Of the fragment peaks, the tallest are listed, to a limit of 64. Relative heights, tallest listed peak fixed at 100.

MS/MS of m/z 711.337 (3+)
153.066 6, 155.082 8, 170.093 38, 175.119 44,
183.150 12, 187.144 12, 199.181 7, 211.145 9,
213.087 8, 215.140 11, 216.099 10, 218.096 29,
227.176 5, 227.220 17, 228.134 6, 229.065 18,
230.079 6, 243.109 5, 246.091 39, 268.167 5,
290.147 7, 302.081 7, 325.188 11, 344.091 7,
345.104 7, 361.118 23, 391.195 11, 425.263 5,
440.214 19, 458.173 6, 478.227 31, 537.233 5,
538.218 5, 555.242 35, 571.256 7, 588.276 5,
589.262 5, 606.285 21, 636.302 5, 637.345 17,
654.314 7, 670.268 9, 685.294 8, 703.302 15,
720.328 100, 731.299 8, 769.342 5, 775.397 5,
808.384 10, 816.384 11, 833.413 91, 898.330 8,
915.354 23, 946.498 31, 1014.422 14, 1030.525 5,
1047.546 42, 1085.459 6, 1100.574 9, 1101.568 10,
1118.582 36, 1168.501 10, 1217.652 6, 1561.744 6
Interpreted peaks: 175.119 y1, 290.147 y2, 391.195 y3, 478.227 y4, 606.285 y5, 720.328 y6, 833.413 y7, 946.498 y8, 1047.546 y9, 1118.582 y10, 1217.652 y11, 1561.744 y14, 246.091 b2, 361.118 b3, 458.173 b4, 571.256 b5, 685.294 b6, 915.354 b8, 1014.422 b9, 1085.459 b10, 588.276 y5-H2O, 589.262 y5-NH3, 703.302 y6-NH3, 816.384 y7-NH3, 1030.525 y9-NH3, 1100.574 y10-H2O, 229.065 b2-NH3, 344.091 b3-NH3, 898.330 b8-NH3, 1168.501 b11-H2O, 218.096 a2, 183.150 PL-CO internal, 187.144 TL-CO internal, 199.181 LL-CO internal, 211.145 PL internal, 213.087 DP internal, 215.140 TL internal, 216.099 QS internal, 227.176 LL internal, 228.134 LN internal, 230.079 ND internal, 243.109 NQ internal, 325.188 PLN internal, 345.104 NDN(+0.98) internal, 440.214 DPLN internal, 555.242 PLNDN(+0.98) internal, 654.314 PLNDN(+0.98)V internal, 1101.568 y10-H2O isotope
Best candidate: NMDPLNDN(+0.98)VATLLNQSTDR (confidence 55%); NMDPLN(+0.98)DNVATLLNQSTDR (confidence 40%)
These differ only in where the modification sits.
Protein match: Myosin-9 isoform X1 (myh9b, A0AC58J082); Location: 593-611; Protein's organism: Danio rerio

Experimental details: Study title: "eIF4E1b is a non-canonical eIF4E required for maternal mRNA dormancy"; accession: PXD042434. Source species: Danio rerio. Proteins were proteolysed with trypsin. Fragmentation mode: HCD.